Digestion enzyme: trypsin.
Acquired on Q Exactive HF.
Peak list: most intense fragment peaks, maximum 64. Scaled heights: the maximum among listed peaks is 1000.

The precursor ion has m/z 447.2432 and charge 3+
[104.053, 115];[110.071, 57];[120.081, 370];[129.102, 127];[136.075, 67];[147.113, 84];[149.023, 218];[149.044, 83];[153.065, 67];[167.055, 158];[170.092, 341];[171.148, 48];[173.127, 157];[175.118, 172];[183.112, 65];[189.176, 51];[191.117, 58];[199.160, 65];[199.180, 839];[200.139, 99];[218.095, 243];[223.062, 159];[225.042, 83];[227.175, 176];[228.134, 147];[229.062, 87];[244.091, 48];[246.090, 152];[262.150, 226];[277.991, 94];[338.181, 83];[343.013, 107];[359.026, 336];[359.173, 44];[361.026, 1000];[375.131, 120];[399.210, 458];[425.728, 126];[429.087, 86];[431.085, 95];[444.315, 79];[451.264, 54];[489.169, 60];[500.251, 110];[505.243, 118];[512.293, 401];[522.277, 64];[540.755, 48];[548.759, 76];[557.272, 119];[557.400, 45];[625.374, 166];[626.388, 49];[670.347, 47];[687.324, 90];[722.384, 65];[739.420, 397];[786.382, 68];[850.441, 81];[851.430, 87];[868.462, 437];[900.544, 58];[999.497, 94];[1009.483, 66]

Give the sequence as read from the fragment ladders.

Precursor record: m/z 447.2432 | charge 3+ | neutral mass 1338.708 Da.

The y ladder begins at 19.018 (water plus a proton) and is read from the C-terminus:
y1 175.118: +156.100 = R
y2 262.150: +87.032 = S
y3 399.210: +137.060 = H
y4 512.293: +113.083 = L/I
y5 625.374: +113.081 = L/I
y6 739.420: +114.046 = N
y7 868.462: +129.042 = E
y8 999.497: +131.035 = M
What is left from the last y ion to MH+: 340.22 = an unassigned stretch

Putting the steps together: {340.22}MENLLHSR. This is not a full sequence. Each L may be isoleucine.

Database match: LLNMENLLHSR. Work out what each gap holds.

340.22 = LLN (calculated 340.211)
Total: 1338.708 Da calculated, 1338.708 Da from the precursor.

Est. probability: 99%
Peaks accounted for: 104.05 -> immonium M, 110.07 -> immonium H, 175.12 -> y1, 199.18 -> a2, 200.14 -> internal LN-28, 218.10 -> internal NM-28, 227.18 -> b2, 228.13 -> internal LN, 244.09 -> internal EN, 246.09 -> internal NM, 262.15 -> y2, 338.18 -> internal LHS, 359.17 -> internal LNM, 375.13 -> internal NME, 399.21 -> y3, 425.73 -> y7-18^2+, 451.26 -> internal LLHS, 500.25 -> y8^2+, 512.29 -> y4, 548.76 -> y9-17^2+, 557.27 -> y9^2+, 625.37 -> y5, 739.42 -> y6, 851.43 -> y7-17, 868.46 -> y7, 999.50 -> y8